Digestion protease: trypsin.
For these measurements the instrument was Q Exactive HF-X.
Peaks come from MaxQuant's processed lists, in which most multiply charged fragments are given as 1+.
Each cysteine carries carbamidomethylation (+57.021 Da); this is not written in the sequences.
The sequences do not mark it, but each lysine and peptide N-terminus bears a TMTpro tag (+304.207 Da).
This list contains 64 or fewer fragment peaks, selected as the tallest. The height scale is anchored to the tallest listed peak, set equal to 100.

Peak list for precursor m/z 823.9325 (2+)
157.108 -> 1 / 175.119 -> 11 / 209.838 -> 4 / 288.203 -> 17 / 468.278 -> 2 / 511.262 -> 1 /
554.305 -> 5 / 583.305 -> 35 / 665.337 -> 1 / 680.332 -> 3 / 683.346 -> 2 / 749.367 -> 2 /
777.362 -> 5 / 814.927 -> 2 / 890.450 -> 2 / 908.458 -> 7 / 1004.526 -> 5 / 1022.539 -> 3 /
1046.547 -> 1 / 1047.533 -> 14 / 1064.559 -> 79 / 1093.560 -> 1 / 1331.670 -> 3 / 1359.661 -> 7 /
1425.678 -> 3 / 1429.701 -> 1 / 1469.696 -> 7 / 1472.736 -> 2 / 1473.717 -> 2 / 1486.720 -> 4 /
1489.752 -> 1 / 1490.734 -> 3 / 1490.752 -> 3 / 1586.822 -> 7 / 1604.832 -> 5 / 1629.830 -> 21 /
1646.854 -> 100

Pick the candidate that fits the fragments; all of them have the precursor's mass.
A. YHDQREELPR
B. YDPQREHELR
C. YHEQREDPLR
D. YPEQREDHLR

B; YDPQREHELR.

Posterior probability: 99%
Interpreted peaks:
| m/z | ion |
|---|---|
| 1646.85 | prec |
| 1064.56 | y8 |
| 583.31 | b2 |
| 288.20 | y2 |
| 1047.53 | y8-NH3 |
| 175.12 | y1 |
| 1359.66 | b8 |
| 777.36 | int. PQREHE |
| 554.31 | y4 |
| 1331.67 | a8 |
| 680.33 | b8(2+) |
| 1472.74 | b9 |
| 814.93 | prec-H2O(2+) |
| 468.28 | b1 |
| 683.35 | y5 |
| 1046.55 | y8-H2O |
| 1093.56 | b6 |
| 511.26 | int. PQRE |
| 157.11 | y1-H2O |
| 665.34 | y5-H2O |